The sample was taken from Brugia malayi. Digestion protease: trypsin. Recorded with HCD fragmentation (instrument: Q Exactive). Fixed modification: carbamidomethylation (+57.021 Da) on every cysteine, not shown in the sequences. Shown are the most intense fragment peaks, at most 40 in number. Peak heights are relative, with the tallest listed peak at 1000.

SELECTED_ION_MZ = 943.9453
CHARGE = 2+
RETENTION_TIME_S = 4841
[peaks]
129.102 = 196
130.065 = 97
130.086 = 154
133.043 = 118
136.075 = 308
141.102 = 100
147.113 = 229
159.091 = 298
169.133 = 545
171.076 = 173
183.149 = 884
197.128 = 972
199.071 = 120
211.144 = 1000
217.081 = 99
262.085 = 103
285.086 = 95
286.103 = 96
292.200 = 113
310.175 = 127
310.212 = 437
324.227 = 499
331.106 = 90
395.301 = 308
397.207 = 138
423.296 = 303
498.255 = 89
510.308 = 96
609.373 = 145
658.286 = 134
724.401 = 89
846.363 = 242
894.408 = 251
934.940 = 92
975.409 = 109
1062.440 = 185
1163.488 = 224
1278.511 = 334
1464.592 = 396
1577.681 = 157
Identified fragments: 129.102 y1-H2O | 130.086 y1-NH3 | 133.043 immonium C(cam) | 136.075 immonium Y | 147.113 y1 | 159.091 immonium W | 169.133 a2 | 183.149 internal-PL-CO | 197.128 b2 | 199.071 internal-DT-H2O | 211.144 internal-PL | 217.081 internal-DT | 262.085 internal-TC | 292.200 b3-H2O | 310.175 y2 | 310.212 b3 | 324.227 internal-PLL | 395.301 a4 | 397.207 y3 | 423.296 b4 | 498.255 y4 | 510.308 internal-PLLW | 609.373 b5 | 658.286 y5 | 724.401 b6 | 846.363 y7 | 894.408 y15^2 | 934.940 p-H2O^2 | 975.409 y8 | 1062.440 y9 | 1163.488 y10 | 1278.511 y11 | 1464.592 y12 | 1577.681 y13
ID: VPLLWDTSESTCTSYK
Posterior probability: 0.99
Alternatives: none
Explained intensity: 94%
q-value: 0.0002
Measured neutral mass: 1885.876 Da
Order not shown by the fragments: S10-T11